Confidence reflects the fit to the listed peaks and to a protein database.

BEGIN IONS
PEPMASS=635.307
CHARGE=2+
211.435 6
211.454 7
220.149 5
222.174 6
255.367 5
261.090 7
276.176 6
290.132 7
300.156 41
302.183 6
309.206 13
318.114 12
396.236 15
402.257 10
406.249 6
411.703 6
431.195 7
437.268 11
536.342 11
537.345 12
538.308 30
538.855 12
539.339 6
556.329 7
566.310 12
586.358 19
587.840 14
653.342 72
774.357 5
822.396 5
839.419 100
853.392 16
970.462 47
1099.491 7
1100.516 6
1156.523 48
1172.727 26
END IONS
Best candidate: LGEMWSEQSAK(+4.03)
Chance of being right: 0.99
Monoisotopic mass: 1268.6009 Da; Bond coverage: 9 of 10; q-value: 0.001; Protein: High mobility group protein B2 (HMGB2, P26583); Measured neutral mass: 1268.599 Da
Assignments: y7+ (839.42); y6+ (653.34); y10+ (1156.52); y8+ (970.46); b3+ (300.16); y3+ (309.21); int. GEM (318.11); y5+ (566.31); y4+ (437.27); int. EM (261.09); y9+ (1099.49); b4+ (431.20); y2+ (222.17); y7-NH3++ (411.70); y7-NH3+ (822.40)

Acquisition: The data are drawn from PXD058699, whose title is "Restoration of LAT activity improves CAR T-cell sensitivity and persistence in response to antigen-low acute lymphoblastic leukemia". The sample was obtained from Homo sapiens. Proteolysis was carried out with trypsin. The measurements were made on Q Exactive HF-X. Peaks come from MaxQuant's processed lists, in which most multiply charged fragments are given as 1+.